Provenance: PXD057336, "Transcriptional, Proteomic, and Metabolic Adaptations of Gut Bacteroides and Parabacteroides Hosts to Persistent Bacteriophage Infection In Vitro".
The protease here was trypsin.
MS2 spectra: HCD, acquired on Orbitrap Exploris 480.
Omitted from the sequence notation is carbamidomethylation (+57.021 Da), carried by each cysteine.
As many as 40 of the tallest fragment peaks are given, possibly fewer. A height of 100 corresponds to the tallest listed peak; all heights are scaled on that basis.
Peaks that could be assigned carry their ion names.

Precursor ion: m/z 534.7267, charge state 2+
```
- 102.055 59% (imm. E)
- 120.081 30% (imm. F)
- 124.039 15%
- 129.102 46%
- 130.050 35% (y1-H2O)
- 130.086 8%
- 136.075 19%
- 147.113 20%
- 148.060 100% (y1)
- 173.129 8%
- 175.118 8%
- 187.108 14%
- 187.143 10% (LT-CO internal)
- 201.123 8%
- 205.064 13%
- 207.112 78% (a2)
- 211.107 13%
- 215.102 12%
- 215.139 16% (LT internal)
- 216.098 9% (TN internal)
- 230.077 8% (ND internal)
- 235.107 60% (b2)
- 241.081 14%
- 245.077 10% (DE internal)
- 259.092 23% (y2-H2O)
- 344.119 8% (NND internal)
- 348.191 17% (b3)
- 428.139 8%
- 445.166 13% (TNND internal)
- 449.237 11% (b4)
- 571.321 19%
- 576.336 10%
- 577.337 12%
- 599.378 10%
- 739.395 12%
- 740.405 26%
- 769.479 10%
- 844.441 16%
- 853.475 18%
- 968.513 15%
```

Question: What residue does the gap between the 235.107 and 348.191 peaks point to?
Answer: The separation is 113.084, consistent with leucine or isoleucine (L/I) at residue mass 113.084.

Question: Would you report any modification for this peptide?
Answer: Modifications to report: none.

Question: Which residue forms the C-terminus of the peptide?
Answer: Glutamate (E)

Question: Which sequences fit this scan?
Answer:
* SFLTNNDEE | 98%